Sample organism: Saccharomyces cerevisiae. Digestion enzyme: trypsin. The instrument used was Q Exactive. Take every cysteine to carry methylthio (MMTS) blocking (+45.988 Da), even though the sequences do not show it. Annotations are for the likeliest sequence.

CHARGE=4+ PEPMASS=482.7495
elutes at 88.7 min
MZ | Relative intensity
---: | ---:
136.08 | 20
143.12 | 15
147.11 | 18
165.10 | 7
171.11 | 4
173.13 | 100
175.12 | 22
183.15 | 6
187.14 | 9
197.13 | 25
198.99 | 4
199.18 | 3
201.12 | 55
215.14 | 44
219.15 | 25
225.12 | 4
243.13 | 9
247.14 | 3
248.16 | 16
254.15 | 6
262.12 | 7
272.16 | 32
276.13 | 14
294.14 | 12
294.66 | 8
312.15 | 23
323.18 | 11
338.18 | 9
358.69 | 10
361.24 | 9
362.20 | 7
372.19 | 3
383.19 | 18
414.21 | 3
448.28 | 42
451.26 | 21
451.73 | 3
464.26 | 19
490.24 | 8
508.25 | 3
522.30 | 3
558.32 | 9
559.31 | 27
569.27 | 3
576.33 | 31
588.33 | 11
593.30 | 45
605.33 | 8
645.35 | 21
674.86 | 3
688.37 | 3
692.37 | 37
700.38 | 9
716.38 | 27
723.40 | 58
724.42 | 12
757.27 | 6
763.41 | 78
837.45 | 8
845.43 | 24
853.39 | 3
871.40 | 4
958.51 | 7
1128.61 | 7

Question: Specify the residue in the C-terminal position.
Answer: Arginine (R).

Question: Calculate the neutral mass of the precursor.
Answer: Neutral mass = 4 × (m/z − 1.00728) = 1926.969 Da.

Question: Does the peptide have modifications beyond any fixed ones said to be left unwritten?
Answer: Negative.

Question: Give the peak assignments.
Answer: Imm-Y (136.08), y1 (175.12), a2 (219.15), b2 (247.14), int TGL-H2O (254.15), int TGL (272.16), y4++ (294.66), y5++ (323.18), y2 (338.18), y6++ (358.69), y7-H2O++ (414.21), y3 (451.26), y4 (588.33), y5 (645.35), y12-H2O++ (674.86), y6 (716.38), y7 (845.43), y8 (958.51), y10 (1128.61)

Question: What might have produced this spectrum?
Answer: VFNSNHTGLLEAGHLYR (0.99)

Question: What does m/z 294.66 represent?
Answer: Peak at m/z 294.66, assigned y4++: the last 4 residues (HLYR), charge 2+.